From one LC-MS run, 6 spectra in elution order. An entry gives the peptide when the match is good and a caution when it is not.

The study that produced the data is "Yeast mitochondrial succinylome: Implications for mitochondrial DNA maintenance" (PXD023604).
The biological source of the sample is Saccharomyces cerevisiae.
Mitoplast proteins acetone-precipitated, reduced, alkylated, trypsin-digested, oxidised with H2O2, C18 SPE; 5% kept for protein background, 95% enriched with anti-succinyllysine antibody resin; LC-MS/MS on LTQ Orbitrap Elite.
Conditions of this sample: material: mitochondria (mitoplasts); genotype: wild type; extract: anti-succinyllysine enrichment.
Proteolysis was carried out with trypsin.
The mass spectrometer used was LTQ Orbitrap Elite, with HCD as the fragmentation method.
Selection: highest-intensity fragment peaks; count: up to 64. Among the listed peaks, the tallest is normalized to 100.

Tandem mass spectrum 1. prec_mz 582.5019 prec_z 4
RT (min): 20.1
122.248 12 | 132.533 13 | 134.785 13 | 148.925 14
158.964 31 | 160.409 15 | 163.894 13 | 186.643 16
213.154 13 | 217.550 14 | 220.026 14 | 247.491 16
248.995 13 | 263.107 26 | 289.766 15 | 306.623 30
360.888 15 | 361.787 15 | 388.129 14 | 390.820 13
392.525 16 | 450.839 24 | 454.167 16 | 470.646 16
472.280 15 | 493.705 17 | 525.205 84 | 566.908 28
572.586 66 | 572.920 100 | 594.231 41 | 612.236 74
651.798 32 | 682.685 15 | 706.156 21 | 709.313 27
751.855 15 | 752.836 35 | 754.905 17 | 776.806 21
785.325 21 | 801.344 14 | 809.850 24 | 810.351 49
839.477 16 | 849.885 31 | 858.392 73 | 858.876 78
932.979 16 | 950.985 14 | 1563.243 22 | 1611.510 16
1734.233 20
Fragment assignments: 572.920: y15³⁺ isotope; 525.205: b5; 612.236: b6; 572.586: y15³⁺; 594.231: b6-H2O; 752.836: y13²⁺; 651.798: y11²⁺; 306.623: b6²⁺; 709.313: y12²⁺; 263.107: b5²⁺; 809.850: y14²⁺; 454.167: b4; 801.344: y14-NH3²⁺
Peptide: HDSNASPNSDSEDGHHHNNKK
Confidence: strong
From protein: Mitochondrial outer membrane protein OM14 (OM14, P38325)
Location: 7-27
Precursor neutral mass: 2325.978 Da
Order taken from the database: H1-N4, S11-K21

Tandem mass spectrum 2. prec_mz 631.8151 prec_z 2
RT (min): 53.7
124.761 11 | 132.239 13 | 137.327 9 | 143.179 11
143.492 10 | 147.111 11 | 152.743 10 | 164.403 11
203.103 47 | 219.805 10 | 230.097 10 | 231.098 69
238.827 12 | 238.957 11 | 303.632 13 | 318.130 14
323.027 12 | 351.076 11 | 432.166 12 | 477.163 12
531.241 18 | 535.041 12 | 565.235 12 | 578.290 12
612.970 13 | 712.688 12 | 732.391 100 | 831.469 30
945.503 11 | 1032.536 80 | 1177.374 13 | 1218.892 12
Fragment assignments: 732.391: y5; 1032.536: y8; 231.098: b2; 203.103: a2; 531.241: b5; 318.130: b3; 945.503: y7
Peptide: TESNVVTK(succ)ER
Confidence: strong
From protein: Altered inheritance of mitochondria protein 24, mitochondrial (AIM24, P47127)
Location: 25-34
Precursor neutral mass: 1261.616 Da
Order taken from the database: T1-E2, N4-V5, V6-R10

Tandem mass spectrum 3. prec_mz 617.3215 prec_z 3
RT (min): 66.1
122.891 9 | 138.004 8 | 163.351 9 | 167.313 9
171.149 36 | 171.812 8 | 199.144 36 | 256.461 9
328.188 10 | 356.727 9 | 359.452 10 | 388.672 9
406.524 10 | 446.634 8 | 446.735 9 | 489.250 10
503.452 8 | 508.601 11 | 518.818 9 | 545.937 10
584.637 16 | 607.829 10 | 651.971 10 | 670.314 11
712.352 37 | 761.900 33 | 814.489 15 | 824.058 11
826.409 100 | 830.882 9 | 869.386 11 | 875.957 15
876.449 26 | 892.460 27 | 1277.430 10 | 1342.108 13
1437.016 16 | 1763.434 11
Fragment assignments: 826.409: y14²⁺; 712.352: y12²⁺; 171.149: a2; 199.144: b2; 761.900: y13²⁺; 875.957: y15²⁺; 670.314: y5; 328.188: b3
Peptide: VVEVGGFHNLKPC(cam)HTR
Confidence: strong
From protein: Glycerol-3-phosphate dehydrogenase, mitochondrial (GUT2, P32191)
Location: 476-491
Precursor neutral mass: 1848.943 Da
Order taken from the database: G5-K11, P12-R16

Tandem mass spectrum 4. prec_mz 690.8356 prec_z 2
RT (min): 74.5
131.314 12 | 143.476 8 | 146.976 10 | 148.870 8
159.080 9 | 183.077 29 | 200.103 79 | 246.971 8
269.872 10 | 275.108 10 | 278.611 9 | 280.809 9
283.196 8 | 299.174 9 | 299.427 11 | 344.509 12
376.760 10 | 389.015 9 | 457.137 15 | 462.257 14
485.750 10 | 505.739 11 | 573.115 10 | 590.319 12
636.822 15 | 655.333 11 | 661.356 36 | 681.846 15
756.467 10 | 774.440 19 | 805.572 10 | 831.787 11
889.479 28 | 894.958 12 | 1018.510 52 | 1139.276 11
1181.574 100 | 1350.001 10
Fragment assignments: 1181.574: y9; 200.103: b2; 1018.510: y8; 661.356: y5; 183.077: b2-NH3; 889.479: y7; 774.440: y6; 462.257: y3; 590.319: y4
Peptide: AQYEDIAQK(succ)SK
Confidence: weak
Other possibilities: AQYEDIAQKSK(succ) (weak)
The peaks do not settle the modification site.
From protein: Keratin, type II cytoskeletal 1 (KRT1, P04264)
Location: 356-366
Precursor neutral mass: 1379.657 Da

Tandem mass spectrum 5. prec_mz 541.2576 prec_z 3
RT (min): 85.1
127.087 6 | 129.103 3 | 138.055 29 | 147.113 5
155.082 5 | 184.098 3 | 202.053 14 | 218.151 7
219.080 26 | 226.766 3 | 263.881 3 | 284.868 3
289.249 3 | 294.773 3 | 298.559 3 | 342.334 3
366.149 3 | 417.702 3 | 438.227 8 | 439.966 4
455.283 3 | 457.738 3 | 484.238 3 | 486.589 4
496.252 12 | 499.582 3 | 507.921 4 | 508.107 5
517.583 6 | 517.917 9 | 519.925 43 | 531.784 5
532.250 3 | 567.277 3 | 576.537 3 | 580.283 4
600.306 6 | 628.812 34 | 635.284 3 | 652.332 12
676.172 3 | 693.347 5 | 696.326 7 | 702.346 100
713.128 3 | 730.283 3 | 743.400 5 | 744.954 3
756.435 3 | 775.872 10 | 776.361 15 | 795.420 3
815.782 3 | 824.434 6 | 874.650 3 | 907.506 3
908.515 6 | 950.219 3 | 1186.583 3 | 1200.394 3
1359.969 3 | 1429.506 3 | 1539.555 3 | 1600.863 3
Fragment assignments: 702.346: y11²⁺; 519.925: prec-CH4SO³⁺; 628.812: y10²⁺; 219.080: b2; 775.872: y12²⁺; 517.917: y12³⁺ isotope; 438.227: y4; 218.151: y2; 696.326: y6; 517.583: y12³⁺; 600.306: y9²⁺; 693.347: y11-H2O²⁺; 155.082: b2-CH4SO; 147.113: y1; 366.149: b3; 129.103: y1-H2O; 567.277: y5
Peptide: AM(ox)FGFKK(succ)EEGYAK
Confidence: weak
Other possibilities: AM(ox)FGFK(succ)KEEGYAK (weak)
The peaks do not settle the modification site.
From protein: ADP,ATP carrier protein 2 (PET9, P18239)
Location: 113-125
Precursor neutral mass: 1620.751 Da

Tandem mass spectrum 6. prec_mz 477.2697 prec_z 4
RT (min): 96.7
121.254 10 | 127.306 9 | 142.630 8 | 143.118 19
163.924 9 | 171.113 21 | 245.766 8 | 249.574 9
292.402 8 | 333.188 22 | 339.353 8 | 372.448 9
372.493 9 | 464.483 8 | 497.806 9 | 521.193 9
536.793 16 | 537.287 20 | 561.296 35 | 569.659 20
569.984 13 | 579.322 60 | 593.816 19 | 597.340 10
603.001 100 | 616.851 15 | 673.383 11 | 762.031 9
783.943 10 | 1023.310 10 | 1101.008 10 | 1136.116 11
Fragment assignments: 603.001: y16³⁺; 579.322: y15³⁺; 561.296: y4; 333.188: y3; 171.113: b2; 143.118: a2; 536.793: y9²⁺; 673.383: b13²⁺
Peptide: VAGIEHVKPPGFIK(succ)TGR
Confidence: strong
From protein: Succinate/fumarate mitochondrial transporter (SFC1, P33303)
Location: 44-60
Precursor neutral mass: 1905.050 Da
Order taken from the database: G3-K8, P9-I13, T15-R17